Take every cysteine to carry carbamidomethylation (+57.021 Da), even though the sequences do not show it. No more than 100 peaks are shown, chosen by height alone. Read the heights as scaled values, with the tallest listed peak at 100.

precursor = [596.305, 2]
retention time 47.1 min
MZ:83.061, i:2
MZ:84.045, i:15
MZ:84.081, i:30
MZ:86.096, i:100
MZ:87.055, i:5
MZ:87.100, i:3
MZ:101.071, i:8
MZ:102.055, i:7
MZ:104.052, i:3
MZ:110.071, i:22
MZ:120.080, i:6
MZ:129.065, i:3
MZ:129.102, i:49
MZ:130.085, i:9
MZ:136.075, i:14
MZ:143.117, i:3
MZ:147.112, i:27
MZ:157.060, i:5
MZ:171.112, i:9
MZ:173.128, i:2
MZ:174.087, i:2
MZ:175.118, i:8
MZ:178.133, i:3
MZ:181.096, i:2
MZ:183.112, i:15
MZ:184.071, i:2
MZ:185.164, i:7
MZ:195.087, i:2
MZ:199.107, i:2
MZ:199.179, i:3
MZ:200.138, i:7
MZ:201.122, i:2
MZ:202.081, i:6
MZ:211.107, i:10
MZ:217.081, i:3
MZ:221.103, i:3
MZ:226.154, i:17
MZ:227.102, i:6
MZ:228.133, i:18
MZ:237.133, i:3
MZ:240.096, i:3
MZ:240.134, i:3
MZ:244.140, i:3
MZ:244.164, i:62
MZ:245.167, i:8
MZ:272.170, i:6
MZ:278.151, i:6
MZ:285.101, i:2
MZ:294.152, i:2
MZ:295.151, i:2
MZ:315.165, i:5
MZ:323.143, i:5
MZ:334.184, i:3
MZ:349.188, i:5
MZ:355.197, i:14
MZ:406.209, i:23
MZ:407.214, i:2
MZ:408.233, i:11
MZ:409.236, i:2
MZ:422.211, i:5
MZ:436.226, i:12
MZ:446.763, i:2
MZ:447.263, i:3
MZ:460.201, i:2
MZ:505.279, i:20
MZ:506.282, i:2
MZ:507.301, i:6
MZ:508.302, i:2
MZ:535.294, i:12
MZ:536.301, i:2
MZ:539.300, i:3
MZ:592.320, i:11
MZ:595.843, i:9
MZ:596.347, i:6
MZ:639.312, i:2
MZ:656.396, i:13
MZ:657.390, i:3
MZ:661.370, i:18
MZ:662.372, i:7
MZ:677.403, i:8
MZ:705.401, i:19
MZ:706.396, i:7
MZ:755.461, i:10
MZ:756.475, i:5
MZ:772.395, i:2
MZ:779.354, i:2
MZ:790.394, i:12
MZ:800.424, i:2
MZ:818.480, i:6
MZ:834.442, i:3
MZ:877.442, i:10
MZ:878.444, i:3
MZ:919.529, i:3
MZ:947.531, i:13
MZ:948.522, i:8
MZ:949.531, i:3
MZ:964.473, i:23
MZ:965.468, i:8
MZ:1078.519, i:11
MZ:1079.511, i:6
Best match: INSSEGVVGAMK [99%]
PTMs: none | Elemental formula: C49H86N14O18S | Calculated monoisotopic mass: 1190.5965 Da | Bond coverage: 9 of 11 | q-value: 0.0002 | Protein's organism: Mytilus edulis
Peaks accounted for: 147.112 -> y1 | 278.151 -> y2 | 349.188 -> y3 | 406.209 -> y4 | 505.279 -> y5 | 661.370 -> y7 | 877.442 -> y9 | 964.473 -> y10 | 1078.519 -> y11 | 228.133 -> b2 | 315.165 -> b3 | 129.102 -> y1-H2O | 130.085 -> y1-NH3 | 772.395 -> y8-H2O | 211.107 -> b2-NH3 | 200.138 -> a2 | 84.045 -> E-H2O immonium | 84.081 -> K-NH3 immonium | 86.096 -> L/I immonium | 87.055 -> N immonium | 102.055 -> E immonium | 104.052 -> M immonium | 87.100 -> L/I immonium+i | 407.214 -> y4+i | 506.282 -> y5+i | 662.372 -> y7+i | 878.444 -> y9+i | 965.468 -> y10+i

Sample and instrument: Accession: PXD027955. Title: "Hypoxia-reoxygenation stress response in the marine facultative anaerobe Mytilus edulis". Species sampled: Mytilus edulis. Protease for the digest: trypsin. Measured on Q Exactive.